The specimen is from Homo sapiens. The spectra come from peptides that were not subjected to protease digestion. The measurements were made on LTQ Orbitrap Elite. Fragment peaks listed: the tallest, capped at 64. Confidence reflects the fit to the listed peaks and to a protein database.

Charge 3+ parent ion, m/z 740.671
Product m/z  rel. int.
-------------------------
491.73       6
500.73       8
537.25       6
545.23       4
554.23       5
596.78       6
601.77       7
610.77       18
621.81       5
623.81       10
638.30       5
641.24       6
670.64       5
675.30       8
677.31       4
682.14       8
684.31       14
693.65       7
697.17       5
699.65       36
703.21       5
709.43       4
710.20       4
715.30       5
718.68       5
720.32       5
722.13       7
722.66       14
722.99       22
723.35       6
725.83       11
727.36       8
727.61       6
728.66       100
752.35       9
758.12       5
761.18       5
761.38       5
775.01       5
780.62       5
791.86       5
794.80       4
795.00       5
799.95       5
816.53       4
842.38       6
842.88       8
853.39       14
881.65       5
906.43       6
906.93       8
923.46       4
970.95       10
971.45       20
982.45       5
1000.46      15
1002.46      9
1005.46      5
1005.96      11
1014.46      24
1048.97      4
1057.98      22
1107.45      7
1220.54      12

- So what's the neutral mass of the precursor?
  Using (m/z − 1.00728) × 3, the mass is 2218.991 Da.

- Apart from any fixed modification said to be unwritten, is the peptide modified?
  Modifications to report: none.

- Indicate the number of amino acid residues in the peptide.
  It contains 21 residues.

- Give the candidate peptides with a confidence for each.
  - SETESRGSESGIFTNTKESSS | 99%

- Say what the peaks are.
  1014.46 (b19^2); 1057.98 (b20^2); 971.45 (b18^2 13C); 610.77 (b12^2); 1000.46 (y9); 684.31 (b13^2); 853.39 (y8); 1220.54 (b12); 725.83 (b14-H2O^2); 1005.96 (b19-NH3^2); 970.95 (b18^2); 752.35 (y7); 1002.46 (y19^2); 906.93 (b17^2 13C); 842.88 (b16^2 13C); 500.73 (y9^2); 675.30 (b13-H2O^2); 1107.45 (b11); 601.77 (b12-H2O^2); 906.43 (b17^2); 842.38 (b16^2); 491.73 (y9-H2O^2); 537.25 (y5); 791.86 (b15^2); 638.30 (y6); 982.45 (y9-H2O); 1005.46 (b19-H2O^2); 554.23 (b11^2); 1048.97 (b20-H2O^2); 545.23 (b11-H2O^2)

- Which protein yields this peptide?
  Fibrinogen alpha chain (FGA, P02671), residues 542 to 562.

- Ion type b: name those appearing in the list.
  b11, b12, b13, b15, b16, b17, b18, b19 and b20.

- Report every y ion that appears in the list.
  y5, y6, y7, y8, y9 and y19.